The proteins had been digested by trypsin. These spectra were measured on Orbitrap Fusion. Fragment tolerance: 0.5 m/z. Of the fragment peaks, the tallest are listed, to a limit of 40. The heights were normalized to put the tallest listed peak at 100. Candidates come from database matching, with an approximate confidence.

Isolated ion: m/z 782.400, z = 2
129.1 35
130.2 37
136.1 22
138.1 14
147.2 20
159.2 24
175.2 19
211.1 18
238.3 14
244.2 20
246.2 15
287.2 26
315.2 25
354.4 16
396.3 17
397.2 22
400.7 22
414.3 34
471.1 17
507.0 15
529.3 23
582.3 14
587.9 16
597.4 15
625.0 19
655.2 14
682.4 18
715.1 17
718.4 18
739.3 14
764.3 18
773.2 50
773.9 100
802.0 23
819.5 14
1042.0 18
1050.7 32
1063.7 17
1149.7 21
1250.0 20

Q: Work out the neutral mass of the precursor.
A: Using (m/z − 1.00728) × 2, the mass is 1562.785 Da.

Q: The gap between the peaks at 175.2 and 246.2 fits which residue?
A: Spacing 71.0 -> alanine (A), residue mass 71.0.

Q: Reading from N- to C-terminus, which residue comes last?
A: K, that is, lysine.

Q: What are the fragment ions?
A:
129.1 y(1)-H2O+
130.2 y(1)-NH3+
147.2 y(1)+ or a(2)+
175.2 b(2)+
244.2 y(2)+
246.2 b(3)+
315.2 y(3)+
718.4 b(7)+
773.9 prec-H2O++
819.5 b(8)+

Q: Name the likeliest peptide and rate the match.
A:
* SSAEMIVTTLESAPK	99%

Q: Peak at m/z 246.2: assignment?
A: m/z 246.2 is identified as b(3)+, representing the first 3 residues (SSA), charge 1+.

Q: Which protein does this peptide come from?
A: Phosphatidylinositol phosphatase PTPRQ (PTPRQ, Q9UMZ3), residues 1670 to 1684.

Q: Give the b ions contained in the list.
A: b2, b3, b7 and b8.